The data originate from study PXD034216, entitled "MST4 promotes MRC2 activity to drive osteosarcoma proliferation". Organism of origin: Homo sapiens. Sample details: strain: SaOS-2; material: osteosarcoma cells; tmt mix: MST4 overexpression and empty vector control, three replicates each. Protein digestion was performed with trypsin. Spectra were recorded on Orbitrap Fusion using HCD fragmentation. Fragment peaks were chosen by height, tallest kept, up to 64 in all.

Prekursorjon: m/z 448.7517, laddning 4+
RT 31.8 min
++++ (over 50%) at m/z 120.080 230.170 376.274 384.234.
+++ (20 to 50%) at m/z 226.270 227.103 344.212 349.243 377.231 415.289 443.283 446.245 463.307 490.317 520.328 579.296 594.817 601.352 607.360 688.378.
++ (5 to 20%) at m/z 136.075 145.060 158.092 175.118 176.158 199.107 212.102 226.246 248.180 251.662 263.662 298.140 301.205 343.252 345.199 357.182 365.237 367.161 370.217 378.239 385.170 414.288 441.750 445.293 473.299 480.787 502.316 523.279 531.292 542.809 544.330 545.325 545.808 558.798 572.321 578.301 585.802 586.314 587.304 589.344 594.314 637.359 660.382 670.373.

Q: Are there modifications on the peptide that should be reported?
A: Yes, the peptide bears a TMT 6/10/11-plex tag on the N-terminus and a TMT 6/10/11-plex tag on K15.

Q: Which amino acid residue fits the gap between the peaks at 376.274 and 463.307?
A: The interval measures 87.033 and matches serine (S), residue mass 87.032.

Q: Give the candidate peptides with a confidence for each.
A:
#1 (tmt)-GGVTGSPEASISGSK(tmt) (confidence 0.99)

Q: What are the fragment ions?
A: 230.170 (whole tag), 251.662 (y3-H2O²⁺), 298.140 (internal-PEA), 344.212 (b2), 376.274 (y1), 385.170 (internal-SPEA), 415.289 (a3), 443.283 (b3), 445.293 (y2-H2O), 463.307 (y2), 502.316 (y3-H2O), 520.328 (y3), 544.330 (b4), 589.344 (y4-H2O), 601.352 (b5), 607.360 (y4), 660.382 (a6), 670.373 (b6-H2O), 688.378 (b6)

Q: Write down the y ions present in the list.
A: y1, y2, y3 and y4.

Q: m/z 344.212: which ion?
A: m/z 344.212 represents b2, namely the first 2 residues (GG), charge 1+.

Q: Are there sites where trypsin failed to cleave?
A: It has none.